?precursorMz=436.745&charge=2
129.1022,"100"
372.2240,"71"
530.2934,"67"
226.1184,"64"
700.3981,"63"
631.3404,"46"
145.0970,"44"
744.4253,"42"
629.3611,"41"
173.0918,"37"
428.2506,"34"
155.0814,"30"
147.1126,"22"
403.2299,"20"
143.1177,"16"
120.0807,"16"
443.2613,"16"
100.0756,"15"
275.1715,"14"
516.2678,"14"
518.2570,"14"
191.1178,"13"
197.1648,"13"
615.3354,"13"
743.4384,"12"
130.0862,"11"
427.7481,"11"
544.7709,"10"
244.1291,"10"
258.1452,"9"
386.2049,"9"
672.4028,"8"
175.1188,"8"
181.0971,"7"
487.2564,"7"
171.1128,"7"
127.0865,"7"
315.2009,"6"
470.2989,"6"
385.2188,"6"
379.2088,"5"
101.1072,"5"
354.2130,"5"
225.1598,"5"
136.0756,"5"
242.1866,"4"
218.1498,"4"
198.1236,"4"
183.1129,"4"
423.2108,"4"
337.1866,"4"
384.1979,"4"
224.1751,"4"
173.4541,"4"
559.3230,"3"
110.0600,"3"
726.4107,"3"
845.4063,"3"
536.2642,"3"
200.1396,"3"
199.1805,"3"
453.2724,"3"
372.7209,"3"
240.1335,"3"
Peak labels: y1 +K = 147.1126; y2 +Q = 275.1715; y3 +P = 372.2240; y4 +A = 443.2613; y5 +S = 530.2934; y6 +V = 629.3611; y7 +A = 700.3981; b2 +AT = 173.0918; b3 +A = 244.1291; y1-H2O = 129.1022; y1-NH3 = 130.0862; y2-NH3 = 258.1452; y3-H2O = 354.2130; b2-H2O = 155.0814; b3-H2O = 226.1184; a2 = 145.0970; AV-CO internal = 143.1177; AV internal = 171.1128; Imm-K = 101.1072
Best candidate: ATAVSAPQK
Conf.: firm
Mods: none; Molecular formula: C37H65N11O13; Monoisotopic mass: 871.4763 Da; Matched intensity: 60%; Neutral mass: 871.475 Da
Likely also present: KLLDQGAK/2 at m/z 436.76, with y2 = 218.1498; b2 = 242.1866; y4 = 403.2299; b4 = 470.2989; y5 = 518.2570; y6 = 631.3404; b7 = 726.4107; y7 = 744.4253

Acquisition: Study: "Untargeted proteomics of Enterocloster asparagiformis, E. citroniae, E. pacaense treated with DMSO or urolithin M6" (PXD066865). Conditions of this sample: material: cell lysate; treatment: vehicle (DMSO); time: 4 h. The proteins were cleaved with trypsin. Acquired on Orbitrap Fusion.